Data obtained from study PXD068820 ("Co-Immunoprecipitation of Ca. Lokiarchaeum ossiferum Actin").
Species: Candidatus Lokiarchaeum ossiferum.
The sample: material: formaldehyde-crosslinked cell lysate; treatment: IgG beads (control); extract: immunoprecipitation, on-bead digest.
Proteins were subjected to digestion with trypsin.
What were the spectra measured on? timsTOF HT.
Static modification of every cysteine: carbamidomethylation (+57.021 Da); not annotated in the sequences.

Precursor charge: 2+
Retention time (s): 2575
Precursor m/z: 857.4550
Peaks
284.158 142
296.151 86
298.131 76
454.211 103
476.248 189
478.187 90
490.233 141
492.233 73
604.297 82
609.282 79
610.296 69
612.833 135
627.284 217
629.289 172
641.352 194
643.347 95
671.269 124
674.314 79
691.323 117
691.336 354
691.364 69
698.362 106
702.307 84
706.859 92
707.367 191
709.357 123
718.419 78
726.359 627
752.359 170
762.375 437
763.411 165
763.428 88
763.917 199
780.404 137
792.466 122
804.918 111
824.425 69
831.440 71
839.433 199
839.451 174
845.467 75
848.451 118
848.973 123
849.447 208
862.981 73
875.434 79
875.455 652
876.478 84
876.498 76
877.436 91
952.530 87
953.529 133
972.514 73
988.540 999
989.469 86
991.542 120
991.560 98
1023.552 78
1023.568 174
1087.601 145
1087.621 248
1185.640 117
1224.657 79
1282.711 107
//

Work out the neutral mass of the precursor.
Neutral mass: 1712.895 Da; formula: (m/z − 1.00728) × 2.

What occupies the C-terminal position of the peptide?
Arginine [R].

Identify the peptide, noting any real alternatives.
STLMGHVLIASGAVSDR
Probability correct: 0.99

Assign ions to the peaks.
m/z 988.540: y10
m/z 875.455: y9
m/z 726.359: b7
m/z 762.375: y8
m/z 691.336: y7
m/z 627.284: b6
m/z 763.917: y15++ isotope
m/z 641.352: y13++
m/z 476.248: y4
m/z 839.451: b8
m/z 1023.568: b10
m/z 763.411: y15++
m/z 1087.601: y11
m/z 284.158: b3-H2O
m/z 490.233: b5
m/z 612.833: y12++
m/z 848.451: precursor-H2O++
m/z 804.918: y16-H2O++
m/z 698.362: y14-NH3++
m/z 706.859: y14++
m/z 952.530: b9
m/z 604.297: y6
m/z 609.282: b6-H2O
m/z 674.314: y7-NH3
m/z 1224.657: y12

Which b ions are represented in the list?
b5, b6, b7, b8, b9 and b10.